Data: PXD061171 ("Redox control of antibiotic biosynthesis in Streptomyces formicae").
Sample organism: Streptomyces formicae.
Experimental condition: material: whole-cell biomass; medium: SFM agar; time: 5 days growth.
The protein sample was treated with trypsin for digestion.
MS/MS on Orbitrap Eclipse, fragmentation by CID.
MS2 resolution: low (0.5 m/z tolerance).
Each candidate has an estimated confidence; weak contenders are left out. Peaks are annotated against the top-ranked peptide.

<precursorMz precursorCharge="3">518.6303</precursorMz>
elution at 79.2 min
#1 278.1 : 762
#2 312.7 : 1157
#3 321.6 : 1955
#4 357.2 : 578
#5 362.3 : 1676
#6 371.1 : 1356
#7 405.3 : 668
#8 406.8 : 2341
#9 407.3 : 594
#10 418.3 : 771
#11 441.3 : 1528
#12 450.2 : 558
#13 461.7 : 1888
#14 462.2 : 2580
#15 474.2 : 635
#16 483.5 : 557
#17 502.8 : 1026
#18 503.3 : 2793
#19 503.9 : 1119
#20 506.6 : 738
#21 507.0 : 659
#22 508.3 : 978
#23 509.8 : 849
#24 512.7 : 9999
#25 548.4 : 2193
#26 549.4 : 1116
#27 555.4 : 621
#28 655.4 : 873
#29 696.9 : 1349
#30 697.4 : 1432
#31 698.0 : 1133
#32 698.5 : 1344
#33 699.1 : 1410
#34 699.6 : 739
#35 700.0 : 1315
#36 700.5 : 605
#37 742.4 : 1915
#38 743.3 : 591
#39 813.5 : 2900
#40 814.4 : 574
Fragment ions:
| m/z | ion |
|---|---|
| 508.3 | y4 |
| 655.4 | y5 |
| 742.4 | y6 |
| 813.5 | y7 |
| 418.3 | b1 |
| 555.4 | b2 |
| 278.1 | b2(2+) |
| 321.6 | b3(2+) |
| 406.8 | b5(2+) |
| 450.2 | b6(2+) |
| 441.3 | b6-H2O(2+) |
| 512.7 | parent-H2O(3+) |
| 743.3 | y6 iso1 |
| 814.4 | y7 iso1 |
Peptide call: [+304.2071]-IHSVASFFVSR
Confidence in the match: 99%
Formula: C66[13C]7H113N17[15N]2O18
Monoisotopic mass: 1552.8687 Da
Precursor error: +0.3 ppm
Intensity explained: 46%
Protein's organism: Streptomyces formicae